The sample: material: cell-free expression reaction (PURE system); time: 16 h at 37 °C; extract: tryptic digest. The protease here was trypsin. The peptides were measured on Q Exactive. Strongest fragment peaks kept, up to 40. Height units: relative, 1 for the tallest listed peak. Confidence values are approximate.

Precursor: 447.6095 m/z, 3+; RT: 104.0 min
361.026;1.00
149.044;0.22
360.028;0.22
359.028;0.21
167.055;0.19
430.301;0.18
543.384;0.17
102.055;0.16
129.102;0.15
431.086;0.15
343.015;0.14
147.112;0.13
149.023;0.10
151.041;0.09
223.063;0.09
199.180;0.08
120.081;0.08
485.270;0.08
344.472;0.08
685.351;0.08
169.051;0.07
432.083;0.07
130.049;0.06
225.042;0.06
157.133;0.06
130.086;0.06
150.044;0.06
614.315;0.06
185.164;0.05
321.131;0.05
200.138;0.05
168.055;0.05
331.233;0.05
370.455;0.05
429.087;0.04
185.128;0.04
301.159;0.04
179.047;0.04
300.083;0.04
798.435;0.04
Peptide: KENLEALLVALK (0.99)
Chemical formula: C61H109N15O18
Mass error: -0.6 ppm
Intensity explained: 25%
Bonds covered: 7 of 11
From protein: Large ribosomal subunit protein uL1 (rplA, P0A7L2)
Protein positions: 186-197
Neutral mass: 1339.807 Da
Order not shown by the fragments: K1-L4, A10-L11
Peak annotations: 102.055 [imm(E)], 129.102 [y1-H2O], 130.086 [y1-NH3], 147.112 [y1], 331.233 [y3], 430.301 [y4], 485.270 [b4], 543.384 [y5], 614.315 [b5], 685.351 [b6], 798.435 [b7]